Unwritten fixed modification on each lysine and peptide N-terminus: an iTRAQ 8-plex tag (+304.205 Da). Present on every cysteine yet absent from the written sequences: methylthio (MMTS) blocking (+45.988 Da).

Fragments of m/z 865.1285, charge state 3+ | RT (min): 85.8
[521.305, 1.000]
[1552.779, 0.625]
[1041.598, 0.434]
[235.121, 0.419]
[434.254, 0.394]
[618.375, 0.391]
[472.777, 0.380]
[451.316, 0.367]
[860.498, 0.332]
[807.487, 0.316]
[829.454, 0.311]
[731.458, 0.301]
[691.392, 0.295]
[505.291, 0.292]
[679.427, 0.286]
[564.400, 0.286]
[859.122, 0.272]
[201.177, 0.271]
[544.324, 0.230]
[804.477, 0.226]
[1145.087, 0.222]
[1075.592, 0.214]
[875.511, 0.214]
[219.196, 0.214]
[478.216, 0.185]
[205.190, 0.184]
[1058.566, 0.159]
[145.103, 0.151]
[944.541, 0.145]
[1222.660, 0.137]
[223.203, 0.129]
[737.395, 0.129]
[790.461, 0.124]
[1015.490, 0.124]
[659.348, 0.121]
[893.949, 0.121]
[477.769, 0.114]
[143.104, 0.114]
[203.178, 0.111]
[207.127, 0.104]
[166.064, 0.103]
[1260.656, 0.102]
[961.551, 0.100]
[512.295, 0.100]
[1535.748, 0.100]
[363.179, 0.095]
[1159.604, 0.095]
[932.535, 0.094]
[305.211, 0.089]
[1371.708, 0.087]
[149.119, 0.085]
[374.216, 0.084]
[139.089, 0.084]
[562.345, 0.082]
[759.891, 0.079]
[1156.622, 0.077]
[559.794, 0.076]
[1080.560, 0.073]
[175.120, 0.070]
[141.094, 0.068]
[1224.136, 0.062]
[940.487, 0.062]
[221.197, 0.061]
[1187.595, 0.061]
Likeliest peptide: EALLETNFSQDPHQDIK (50%); alternatively EALIETNFSQDPHQDIK (50%)
Peak assignments under the best match: 451.316 -> y1 | 564.400 -> y2 | 679.427 -> y3 | 807.487 -> y4 | 944.541 -> y5 | 472.777 -> y5^2 | 1041.598 -> y6 | 521.305 -> y6^2 | 1156.622 -> y7 | 1371.708 -> y9 | 759.891 -> y10^2 | 1080.560 -> y16^2 | 434.254 -> b1 | 505.291 -> b2 | 618.375 -> b3 | 731.458 -> b4 | 860.498 -> b5 | 961.551 -> b6 | 1075.592 -> b7 | 1222.660 -> b8 | 1552.779 -> b11 | 893.949 -> b13^2 | 1015.490 -> b15^2 | 790.461 -> y4-17 | 512.295 -> y6-18^2 | 1058.566 -> b7-17 | 1535.748 -> b11-17 | 859.122 -> precursor-18^3 | 363.179 -> int. PHQ | 305.211 -> tag ion

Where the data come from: Species in the dataset: Lupinus albus and Lupinus mutabilis. Axes ground in liquid nitrogen, Tris buffer extraction, TCA/acetone precipitation, FASP digestion, iTRAQ 8plex labelling, pooled, high-pH reversed-phase fractionation (25 fractions), LC-MS/MS on Q Exactive. Recorded for this sample: material: embryonic axes; time: 96 h in vitro culture; medium: Heller medium. Proteolysis was carried out with trypsin. The peptides were measured on Q Exactive.